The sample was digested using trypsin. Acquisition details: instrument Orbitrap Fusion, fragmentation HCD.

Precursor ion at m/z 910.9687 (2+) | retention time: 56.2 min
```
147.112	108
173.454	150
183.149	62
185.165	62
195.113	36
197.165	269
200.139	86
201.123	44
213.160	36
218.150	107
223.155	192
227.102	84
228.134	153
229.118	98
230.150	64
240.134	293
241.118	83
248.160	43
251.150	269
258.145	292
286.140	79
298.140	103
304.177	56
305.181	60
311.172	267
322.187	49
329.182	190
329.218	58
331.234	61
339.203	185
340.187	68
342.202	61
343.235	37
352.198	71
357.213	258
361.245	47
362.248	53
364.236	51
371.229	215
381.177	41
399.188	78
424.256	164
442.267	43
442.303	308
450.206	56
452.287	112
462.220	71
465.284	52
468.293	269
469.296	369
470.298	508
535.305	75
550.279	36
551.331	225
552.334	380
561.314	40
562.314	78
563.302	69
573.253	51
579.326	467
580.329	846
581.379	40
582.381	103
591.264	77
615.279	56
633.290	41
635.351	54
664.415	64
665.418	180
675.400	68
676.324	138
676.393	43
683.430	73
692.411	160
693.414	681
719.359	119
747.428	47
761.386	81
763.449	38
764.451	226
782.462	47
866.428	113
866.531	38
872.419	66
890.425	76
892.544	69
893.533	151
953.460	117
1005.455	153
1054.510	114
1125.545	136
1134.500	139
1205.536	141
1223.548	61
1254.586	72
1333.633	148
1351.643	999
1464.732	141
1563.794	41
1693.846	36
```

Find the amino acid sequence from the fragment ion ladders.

The precursor ion (m/z 910.9687, charge 2+) has a neutral mass of 1819.923 Da.

y ladder, starting at 19.018 for water plus a proton, read from the C-terminus:
y1 147.112: +128.094 = K
y2 218.150: +71.038 = A
y4 462.220: +244.070 = a mass that would fit D + E, or M(+15.99) + P
y5 591.264: +129.044 = E
y6 719.359: +128.095 = K
y7 866.428: +147.069 = F
y8 953.460: +87.032 = S
y9 1054.510: +101.050 = T
y10 1125.545: +71.035 = A
y11 1254.586: +129.041 = E
y12 1351.643: +97.057 = P
y13 1464.732: +113.089 = L/I
y14 1563.794: +99.062 = V
Last y ion to MH+: 257.14 = a mass that would fit A + W, or E + K, or R + T

Beginning at a proton (1.007), read the b ions from the N-terminus:
b2 258.145: +257.138 = a mass that would fit E + K, or R + T
b3 357.213: +99.068 = V
b4 470.298: +113.085 = L/I

Partial sequence: <257.138>VLPEATSFKE<244.070>AK. Read L as L or I.

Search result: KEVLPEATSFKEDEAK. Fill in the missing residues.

The gap of 257.138 is KE, calculated 257.138.
The gap of 244.070 is DE, calculated 244.070.
Calculated mass 1819.920 Da; observed 1819.923 Da.

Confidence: 99%
Assignments:
147.112	y1
200.139	y2-H2O
201.123	y2-NH3
218.150	y2
230.150	a2
240.134	b2-H2O
241.118	b2-NH3
258.145	b2
298.140	internal PEA
329.182	y3-H2O
329.218	a3
339.203	b3-H2O
340.187	b3-NH3
342.202	internal EVL
357.213	b3
399.188	internal PEAT
442.303	a4
452.287	b4-H2O
462.220	y4
470.298	b4
573.253	y5-H2O
591.264	y5
633.290	internal PEATSF
676.324	y12 2+
719.359	y6
866.428	y7
953.460	y8
1054.510	y9
1125.545	y10
1254.586	y11
1333.633	y12-H2O
1351.643	y12
1464.732	y13
1563.794	y14